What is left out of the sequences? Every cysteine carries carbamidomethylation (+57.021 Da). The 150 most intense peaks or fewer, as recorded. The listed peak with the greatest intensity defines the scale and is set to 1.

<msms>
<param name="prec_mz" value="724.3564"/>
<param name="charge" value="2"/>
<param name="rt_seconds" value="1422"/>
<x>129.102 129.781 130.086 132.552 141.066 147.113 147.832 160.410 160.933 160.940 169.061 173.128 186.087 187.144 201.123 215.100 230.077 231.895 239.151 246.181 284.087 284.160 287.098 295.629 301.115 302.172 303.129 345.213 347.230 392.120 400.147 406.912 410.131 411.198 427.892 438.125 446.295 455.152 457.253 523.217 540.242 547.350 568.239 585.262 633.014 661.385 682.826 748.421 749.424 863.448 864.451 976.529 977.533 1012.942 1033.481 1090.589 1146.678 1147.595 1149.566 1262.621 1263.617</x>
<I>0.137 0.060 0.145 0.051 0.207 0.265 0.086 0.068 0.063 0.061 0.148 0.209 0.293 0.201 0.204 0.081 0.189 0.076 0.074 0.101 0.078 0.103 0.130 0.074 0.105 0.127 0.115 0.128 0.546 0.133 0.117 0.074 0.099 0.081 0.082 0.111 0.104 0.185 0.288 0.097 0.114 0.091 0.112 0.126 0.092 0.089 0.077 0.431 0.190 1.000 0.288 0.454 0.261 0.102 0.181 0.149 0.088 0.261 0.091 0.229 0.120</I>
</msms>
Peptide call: ANDGNLDSNTVTVK
Confidence: very high
Molecular formula: C58H98N18O25 | Backbone bonds with an ion: 11 of 13 | Protein: Conserved repeat domain protein (Fjoh_3952, A5FCV7) | Protein positions: 2410-2423 | Organism: Flavobacterium johnsoniae | Observed mass: 1446.698 Da | Order not fixed by the main ion series: A1-N2, G4-N5
Annotated peaks: 129.102 y1-18 | 130.086 y1-17 | 147.113 y1 | 169.061 b2-17 | 173.128 internal TV-28 | 186.087 b2 | 201.123 internal TV | 230.077 internal ND | 246.181 y2 | 284.087 b3-17 | 284.160 internal TVT-18 | 287.098 internal NDG | 301.115 b3 | 302.172 internal TVT | 303.129 internal SNT | 347.230 y3 | 446.295 y4 | 455.152 b5-17 | 547.350 y5 | 568.239 b6-17 | 585.262 b6 | 661.385 y6 | 748.421 y7 | 749.424 y7 isotope | 863.448 y8 | 864.451 y8 isotope | 976.529 y9 | 977.533 y9 isotope | 1147.595 y11 | 1262.621 y12 | 1263.617 y12 isotope

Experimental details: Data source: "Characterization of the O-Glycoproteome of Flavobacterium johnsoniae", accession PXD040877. The sample is from Flavobacterium johnsoniae UW101. Sample details: strain: UW101; extract: SDS-PAGE gel bands, trypsin digest. Digestion of the proteins employed trypsin. Spectrometer: Orbitrap Fusion Lumos.